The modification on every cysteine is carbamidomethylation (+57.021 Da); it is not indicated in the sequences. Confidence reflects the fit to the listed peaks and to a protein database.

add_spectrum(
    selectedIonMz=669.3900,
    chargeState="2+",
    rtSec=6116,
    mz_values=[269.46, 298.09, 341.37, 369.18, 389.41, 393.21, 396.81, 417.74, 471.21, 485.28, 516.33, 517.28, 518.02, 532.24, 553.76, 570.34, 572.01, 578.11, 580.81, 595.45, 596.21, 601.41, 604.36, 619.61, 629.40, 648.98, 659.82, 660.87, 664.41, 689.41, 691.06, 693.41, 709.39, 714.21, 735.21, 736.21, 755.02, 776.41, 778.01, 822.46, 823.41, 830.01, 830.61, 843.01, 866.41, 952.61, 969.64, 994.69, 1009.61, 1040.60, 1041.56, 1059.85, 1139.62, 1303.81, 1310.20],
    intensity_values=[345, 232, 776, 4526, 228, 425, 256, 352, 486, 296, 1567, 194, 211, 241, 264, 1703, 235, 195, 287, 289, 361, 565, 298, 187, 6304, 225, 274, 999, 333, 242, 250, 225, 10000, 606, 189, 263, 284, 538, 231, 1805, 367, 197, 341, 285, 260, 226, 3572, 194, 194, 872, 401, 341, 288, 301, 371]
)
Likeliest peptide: VVVAFIPNEPPR (0.99)
PTMs: none; Calculated mass: 1336.7503 Da; Precursor mass error: +11.3 ppm; Bonds covered: 5 of 11; Protein match: Sulfite reductase, dissimilatory-type, subunit beta (dsrB, A0A975GSN7); Stretches of unproven order: P7-R12
Annotated peaks: y6 = 709.39, b6 = 629.40, y3 or b4 = 369.18, y8 or b9 = 969.64, y7 = 822.46, y10(2+) = 570.34, b5 = 516.33, y9 = 1040.60, a4 = 341.37, a6 = 601.41, y9 isotope = 1041.56, y8(2+) = 485.28, y10 = 1139.62, b3 = 298.09, b5 isotope = 517.28

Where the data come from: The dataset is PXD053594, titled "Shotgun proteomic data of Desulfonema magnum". The material is from Desulfonema magnum str. Montpellier. Experimental condition: material: cells; medium: succinate; extract: whole-cell lysate, in-solution tryptic digest (shotgun). Digestion of the proteins employed trypsin. MS used: Bruker Daltonics amaZon series. The fragment scans are low resolution (about ±0.5 m/z).